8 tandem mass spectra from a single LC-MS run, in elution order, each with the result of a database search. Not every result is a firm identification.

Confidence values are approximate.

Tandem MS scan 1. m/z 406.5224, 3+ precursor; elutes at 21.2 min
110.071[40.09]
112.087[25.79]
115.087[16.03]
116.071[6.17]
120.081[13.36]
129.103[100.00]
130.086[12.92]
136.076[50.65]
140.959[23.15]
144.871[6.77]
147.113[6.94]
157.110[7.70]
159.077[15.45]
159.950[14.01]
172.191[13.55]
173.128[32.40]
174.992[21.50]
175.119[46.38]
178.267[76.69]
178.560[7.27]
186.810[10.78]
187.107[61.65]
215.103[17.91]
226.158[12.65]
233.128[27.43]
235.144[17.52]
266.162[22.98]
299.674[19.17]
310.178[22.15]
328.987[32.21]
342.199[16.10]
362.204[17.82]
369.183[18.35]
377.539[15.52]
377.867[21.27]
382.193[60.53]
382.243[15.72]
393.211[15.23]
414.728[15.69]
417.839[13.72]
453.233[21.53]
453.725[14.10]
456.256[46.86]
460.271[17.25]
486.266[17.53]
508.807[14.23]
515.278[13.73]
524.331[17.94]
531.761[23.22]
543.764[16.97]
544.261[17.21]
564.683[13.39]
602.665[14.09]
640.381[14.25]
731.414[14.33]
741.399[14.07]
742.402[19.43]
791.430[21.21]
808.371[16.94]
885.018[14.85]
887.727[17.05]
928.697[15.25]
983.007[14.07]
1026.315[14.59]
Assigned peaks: no ion series assigned
Best match: not identified

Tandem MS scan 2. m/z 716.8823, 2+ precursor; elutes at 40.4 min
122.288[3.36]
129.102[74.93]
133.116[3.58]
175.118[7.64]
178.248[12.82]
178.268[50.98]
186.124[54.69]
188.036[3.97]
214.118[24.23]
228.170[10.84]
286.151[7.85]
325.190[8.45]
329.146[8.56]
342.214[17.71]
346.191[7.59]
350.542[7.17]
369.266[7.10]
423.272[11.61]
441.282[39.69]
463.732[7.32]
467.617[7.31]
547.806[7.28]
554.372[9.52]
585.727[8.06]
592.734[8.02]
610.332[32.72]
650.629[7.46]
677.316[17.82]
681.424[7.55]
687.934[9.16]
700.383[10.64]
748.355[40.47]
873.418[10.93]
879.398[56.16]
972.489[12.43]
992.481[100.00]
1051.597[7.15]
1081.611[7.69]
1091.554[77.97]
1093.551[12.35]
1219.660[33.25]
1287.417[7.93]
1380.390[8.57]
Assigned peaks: y6 = 677.316 | y7 +A = 748.355 | y8 +M = 879.398 | y9 +I = 992.481 | y10 +V = 1091.554 | y11 +K = 1219.660 | y11 2+ = 610.332 | b2 +NV = 214.118 | b3 +K = 342.214 | b4 +V = 441.282 | b5 +I = 554.372 | b3-NH3 = 325.190 | b4-H2O = 423.272 | a2 = 186.124 | VK internal = 228.170
Best match: NVKVIMATNRADT
Probability: 98%
Theoretical neutral mass: 1431.7504 Da; Mass error: -0.2 ppm; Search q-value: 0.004; Stretches of unproven order: N1-V2, T8-T13

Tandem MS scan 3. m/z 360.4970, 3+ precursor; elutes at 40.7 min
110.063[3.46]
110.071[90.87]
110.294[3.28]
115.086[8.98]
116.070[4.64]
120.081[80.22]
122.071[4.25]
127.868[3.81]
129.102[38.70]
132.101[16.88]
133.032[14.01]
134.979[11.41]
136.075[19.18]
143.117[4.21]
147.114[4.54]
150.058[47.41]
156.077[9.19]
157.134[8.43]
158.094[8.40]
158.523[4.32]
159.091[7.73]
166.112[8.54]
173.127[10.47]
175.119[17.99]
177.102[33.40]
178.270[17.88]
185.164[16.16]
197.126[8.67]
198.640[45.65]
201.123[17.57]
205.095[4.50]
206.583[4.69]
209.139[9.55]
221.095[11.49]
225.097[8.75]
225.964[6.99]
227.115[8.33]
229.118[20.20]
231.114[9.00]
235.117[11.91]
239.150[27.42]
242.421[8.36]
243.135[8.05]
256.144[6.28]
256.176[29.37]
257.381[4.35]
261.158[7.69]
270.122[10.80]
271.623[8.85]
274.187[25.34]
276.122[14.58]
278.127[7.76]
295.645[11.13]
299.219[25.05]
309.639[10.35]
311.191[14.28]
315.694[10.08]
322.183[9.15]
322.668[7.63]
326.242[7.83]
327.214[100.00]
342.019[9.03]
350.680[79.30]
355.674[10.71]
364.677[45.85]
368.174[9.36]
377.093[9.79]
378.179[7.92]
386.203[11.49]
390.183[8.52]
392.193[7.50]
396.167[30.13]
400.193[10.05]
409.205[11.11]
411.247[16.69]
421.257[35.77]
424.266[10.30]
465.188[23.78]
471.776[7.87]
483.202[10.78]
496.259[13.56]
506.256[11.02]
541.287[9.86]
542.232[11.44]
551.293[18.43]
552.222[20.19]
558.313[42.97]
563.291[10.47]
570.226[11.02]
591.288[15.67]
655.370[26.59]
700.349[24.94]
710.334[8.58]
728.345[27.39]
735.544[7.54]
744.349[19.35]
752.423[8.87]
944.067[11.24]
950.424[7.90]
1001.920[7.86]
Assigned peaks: no ion series assigned
Best match: no confident match
Some peaks fit a peptide that may have been co-isolated: VRAPPHVRF, charge 3, m/z 360.21; its peaks: b2 = 256.176 | b3 = 327.214 | y3 = 421.257 | b4 = 424.266 | y4 = 558.313 | y5 = 655.370 | y6 = 752.423

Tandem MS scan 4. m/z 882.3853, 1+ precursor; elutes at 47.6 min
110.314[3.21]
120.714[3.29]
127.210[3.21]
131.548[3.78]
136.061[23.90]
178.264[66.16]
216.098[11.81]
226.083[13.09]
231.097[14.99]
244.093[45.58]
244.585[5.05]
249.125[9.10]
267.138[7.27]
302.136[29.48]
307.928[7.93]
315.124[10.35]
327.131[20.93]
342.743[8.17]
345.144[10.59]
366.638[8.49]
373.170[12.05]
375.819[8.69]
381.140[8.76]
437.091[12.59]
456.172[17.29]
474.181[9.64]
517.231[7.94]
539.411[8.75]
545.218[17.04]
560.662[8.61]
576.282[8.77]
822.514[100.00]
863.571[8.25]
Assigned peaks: y2 +TF = 267.138 | b2 +NE = 244.093 | b3 +T = 345.144 | b4 +E = 474.181 | b5 +A = 545.218 | y2-H2O = 249.125 | b4-H2O = 456.172 | a2 = 216.098 | TEA internal = 302.136 | TEAA internal = 373.170
Best match: NETEAATF
Probability: 95%
Theoretical neutral mass: 881.3767 Da; Mass error: +1.5 ppm; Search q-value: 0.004; Stretches of unproven order: N1-E2, T7-F8

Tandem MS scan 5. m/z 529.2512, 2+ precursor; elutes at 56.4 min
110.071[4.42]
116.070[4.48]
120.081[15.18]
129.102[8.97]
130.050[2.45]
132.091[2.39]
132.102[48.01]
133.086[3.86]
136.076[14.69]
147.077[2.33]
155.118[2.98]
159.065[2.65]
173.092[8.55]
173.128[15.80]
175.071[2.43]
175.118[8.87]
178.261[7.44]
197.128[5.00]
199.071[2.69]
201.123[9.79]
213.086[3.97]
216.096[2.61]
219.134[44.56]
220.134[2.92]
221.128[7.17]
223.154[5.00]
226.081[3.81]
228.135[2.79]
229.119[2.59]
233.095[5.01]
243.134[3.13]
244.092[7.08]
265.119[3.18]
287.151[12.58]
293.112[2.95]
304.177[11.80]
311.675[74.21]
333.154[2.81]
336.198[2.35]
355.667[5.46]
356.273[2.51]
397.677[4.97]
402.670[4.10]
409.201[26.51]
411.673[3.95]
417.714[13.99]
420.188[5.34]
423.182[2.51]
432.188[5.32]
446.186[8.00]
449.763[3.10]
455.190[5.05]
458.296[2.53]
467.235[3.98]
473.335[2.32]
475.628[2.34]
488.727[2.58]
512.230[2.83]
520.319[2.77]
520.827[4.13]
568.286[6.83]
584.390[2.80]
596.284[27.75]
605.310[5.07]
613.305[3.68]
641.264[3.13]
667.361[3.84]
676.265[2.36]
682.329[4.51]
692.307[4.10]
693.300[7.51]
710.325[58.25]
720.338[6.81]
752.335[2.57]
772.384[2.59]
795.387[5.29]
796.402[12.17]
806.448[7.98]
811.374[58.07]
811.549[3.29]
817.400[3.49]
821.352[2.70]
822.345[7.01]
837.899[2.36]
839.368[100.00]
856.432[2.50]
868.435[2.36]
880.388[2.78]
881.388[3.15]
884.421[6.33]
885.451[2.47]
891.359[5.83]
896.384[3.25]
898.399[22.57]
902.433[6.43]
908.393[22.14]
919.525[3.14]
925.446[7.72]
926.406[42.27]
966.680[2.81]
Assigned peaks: y1 +L = 132.102 | y2 +S = 219.134 | b2 +FR = 304.177 | b4 +YE = 596.284 | b5 +N = 710.325 | b5 2+ = 355.667 | b6 +E = 839.368 | b6 2+ = 420.188 | b7 +S = 926.406 | y2-H2O = 201.123 | b2-NH3 = 287.151 | b5-NH3 = 693.300 | b6-H2O = 821.352 | b6-NH3 = 822.345 | b6-NH3 2+ = 411.673 | b7-H2O = 908.393 | b7-NH3 2+ = 455.190 | a4 = 568.286 | a5 = 682.329 | a6 = 811.374 | EN-CO internal = 216.096 | EN-H2O internal = 226.081 | EN internal = 244.092 | YE-CO internal = 265.119 | YE internal = 293.112 | Imm-F = 120.081 | Imm-Y = 136.076
Best match: FRYENESL
Probability: 95%
Theoretical neutral mass: 1056.4876 Da; Mass error: +0.2 ppm; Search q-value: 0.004; Stretches of unproven order: F1-R2, Y3-E4

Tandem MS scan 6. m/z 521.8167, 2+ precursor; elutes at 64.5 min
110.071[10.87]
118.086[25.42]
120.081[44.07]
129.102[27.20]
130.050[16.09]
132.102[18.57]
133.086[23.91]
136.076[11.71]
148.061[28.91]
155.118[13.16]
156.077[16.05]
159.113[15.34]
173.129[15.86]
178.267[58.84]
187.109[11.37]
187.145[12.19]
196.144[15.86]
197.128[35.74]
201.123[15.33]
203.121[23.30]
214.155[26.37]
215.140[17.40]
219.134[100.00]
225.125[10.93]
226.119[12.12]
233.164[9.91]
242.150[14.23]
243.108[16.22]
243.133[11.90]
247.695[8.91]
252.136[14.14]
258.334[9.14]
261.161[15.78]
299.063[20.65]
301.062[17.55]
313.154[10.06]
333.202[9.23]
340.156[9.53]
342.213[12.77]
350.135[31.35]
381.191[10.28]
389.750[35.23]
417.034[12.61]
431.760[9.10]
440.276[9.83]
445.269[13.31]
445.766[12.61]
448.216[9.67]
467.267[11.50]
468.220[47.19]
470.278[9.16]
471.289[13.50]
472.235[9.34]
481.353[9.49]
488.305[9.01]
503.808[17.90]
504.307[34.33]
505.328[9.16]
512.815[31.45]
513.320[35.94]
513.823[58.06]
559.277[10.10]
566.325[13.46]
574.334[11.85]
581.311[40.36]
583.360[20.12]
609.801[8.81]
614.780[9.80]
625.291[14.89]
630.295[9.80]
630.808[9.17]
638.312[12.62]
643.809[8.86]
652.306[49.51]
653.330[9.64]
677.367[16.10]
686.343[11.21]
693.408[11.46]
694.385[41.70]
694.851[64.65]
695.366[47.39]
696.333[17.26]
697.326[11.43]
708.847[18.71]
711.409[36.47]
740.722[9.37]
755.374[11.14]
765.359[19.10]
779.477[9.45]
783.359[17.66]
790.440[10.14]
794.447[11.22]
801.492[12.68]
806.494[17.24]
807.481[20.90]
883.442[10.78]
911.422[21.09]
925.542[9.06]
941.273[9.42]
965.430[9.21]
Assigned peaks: y1 +V = 118.086 | y2 +T = 219.134 | y7 = 801.492 | b2 +QI = 242.150 | b6 = 711.409 | b8 +LT = 925.542 | y2-H2O = 201.123 | b2-NH3 = 225.125 | b4-NH3 = 467.267 | b5-NH3 = 581.311 | b6-H2O = 693.408 | b6-NH3 = 694.385 | b7-H2O = 806.494 | b7-NH3 = 807.481 | a2 = 214.155 | p-H2O 2+ = 512.815 | p-H2O 2+ M+1 = 513.320
Best match: QINKNLLTV
Probability: 60%

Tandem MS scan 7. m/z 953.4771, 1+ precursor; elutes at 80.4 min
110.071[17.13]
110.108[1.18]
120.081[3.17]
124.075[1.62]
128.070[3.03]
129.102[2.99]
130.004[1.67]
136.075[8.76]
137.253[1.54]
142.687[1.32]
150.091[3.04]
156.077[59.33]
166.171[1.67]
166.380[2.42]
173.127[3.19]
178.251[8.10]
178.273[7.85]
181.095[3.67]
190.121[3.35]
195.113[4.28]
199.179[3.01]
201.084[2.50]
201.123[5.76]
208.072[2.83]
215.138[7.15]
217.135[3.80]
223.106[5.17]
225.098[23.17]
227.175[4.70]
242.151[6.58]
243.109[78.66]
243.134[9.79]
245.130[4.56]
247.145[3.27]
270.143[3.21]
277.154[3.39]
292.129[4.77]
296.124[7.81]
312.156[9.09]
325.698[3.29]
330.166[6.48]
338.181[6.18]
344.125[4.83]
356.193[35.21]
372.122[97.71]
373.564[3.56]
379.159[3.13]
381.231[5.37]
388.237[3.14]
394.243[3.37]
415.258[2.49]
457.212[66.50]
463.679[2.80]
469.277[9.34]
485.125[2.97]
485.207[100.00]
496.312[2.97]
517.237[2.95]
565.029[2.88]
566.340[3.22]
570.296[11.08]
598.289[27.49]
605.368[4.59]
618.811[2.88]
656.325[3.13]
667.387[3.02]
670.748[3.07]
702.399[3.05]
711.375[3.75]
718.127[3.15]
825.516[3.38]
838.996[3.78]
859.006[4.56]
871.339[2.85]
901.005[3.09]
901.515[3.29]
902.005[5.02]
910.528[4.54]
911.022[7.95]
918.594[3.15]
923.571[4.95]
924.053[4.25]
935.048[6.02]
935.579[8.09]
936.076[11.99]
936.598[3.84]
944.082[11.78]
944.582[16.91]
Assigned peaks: y1 +H = 156.077 | y2 +S = 243.109 | y3 +I = 356.193 | y4 +I = 469.277 | b3 +(pyro)-QEM = 372.122 | b4 +L = 485.207 | b5 +I = 598.289 | b6 +I = 711.375 | y2-H2O = 225.098 | y3-H2O = 338.181 | a3 = 344.125 | a4 = 457.212 | a5 = 570.296 | IS-CO internal = 173.127 | LI-CO internal = 199.179 | IS internal = 201.123 | ML-CO internal = 217.135 | LI internal = 227.175 | ML internal = 245.130 | Imm-H = 110.071
Best match: (pyro)-QEMLIISH
Probability: 85%
Theoretical neutral mass: 952.4688 Da; Mass error: +1.1 ppm; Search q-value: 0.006; Stretches of unproven order: Q1-M3

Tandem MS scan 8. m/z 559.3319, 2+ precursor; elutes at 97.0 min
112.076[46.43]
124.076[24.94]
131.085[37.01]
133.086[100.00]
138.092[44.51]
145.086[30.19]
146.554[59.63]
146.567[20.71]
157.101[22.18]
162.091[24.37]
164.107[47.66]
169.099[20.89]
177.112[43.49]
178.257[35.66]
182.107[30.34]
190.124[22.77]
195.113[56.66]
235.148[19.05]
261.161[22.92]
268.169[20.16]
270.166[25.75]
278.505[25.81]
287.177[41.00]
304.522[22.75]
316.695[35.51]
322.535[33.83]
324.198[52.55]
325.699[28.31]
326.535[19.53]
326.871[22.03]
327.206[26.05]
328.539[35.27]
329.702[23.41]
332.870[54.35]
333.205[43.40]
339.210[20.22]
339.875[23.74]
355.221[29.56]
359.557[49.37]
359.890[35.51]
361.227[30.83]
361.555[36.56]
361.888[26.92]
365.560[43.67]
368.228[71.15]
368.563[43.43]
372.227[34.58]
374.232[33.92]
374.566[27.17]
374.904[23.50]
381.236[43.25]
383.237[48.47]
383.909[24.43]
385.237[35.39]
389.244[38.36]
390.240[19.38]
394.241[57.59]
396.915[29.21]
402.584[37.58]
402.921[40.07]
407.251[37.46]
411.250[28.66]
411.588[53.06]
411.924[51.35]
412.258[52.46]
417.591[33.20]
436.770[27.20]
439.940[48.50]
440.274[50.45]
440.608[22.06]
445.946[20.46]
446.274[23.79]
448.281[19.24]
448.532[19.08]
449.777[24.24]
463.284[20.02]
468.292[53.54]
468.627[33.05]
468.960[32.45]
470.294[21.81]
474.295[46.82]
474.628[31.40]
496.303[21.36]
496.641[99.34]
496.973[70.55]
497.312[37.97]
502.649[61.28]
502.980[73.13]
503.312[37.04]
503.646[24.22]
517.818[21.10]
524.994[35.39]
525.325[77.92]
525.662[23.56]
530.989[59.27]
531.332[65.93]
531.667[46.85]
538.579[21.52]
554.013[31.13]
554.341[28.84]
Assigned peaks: no ion series assigned
Best match: unknown

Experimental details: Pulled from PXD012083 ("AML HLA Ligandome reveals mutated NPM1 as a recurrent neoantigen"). Sample origin: Homo sapiens. The sample: clinical group: acute myeloid leukemia; extract: HLA-bound peptides (immunoprecipitation). No digest: the peptides were measured without adding a protease. Note that fragmentation was by HCD.